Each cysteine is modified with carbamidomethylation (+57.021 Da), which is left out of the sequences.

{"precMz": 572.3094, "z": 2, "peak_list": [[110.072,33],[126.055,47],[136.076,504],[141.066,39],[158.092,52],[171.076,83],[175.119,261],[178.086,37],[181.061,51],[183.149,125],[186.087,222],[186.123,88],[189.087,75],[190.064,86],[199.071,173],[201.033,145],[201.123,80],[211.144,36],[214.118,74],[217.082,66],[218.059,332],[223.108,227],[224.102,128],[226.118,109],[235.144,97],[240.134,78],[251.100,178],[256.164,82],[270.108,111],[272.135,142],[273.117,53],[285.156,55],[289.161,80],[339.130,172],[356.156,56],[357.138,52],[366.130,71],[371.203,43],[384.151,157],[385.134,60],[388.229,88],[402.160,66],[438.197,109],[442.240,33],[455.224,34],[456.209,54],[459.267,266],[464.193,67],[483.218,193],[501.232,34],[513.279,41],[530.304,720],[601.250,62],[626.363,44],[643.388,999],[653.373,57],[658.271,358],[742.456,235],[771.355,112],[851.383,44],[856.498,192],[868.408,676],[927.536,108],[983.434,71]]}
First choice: ESANVLAAVNR - confident, 99%
Chemical formula: C47H82N16O17
Calculated monoisotopic mass: 1142.6044 Da
Precursor error: -0.1 ppm
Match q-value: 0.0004
Precursor neutral mass: 1142.604 Da
Peak annotations: y1-NH3 158.092, y1 175.119, int AN 186.087, int NV-CO 186.123, a2 189.087, b2-H2O 199.071, int NV 214.118, b2 217.082, int LAA 256.164, b3-H2O 270.108, y2-NH3 272.135, int SAN 273.117, int ANV 285.156, y2 289.161, y3-NH3 371.203, b4-H2O 384.151, b4-NH3 385.134, y3 388.229, b4 402.160, y4-NH3 442.240, y4 459.267, b5-H2O 483.218, b5 501.232, y5-NH3 513.279, y5 530.304, y6-NH3 626.363, y6 643.388, y7 742.456, y8 856.498, y9 927.536

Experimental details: Species in the dataset: Spodoptera frugiperda and Trichoplusia ni. Sample conditions: strain: Sf21; material: cells; extract: tryptic peptides, high pH reversed-phase prefractionated; method: MaxQuant Andromeda peak list, HCD FTMS. Digestion enzyme: trypsin. Note that fragments of known charge are reported as if singly charged.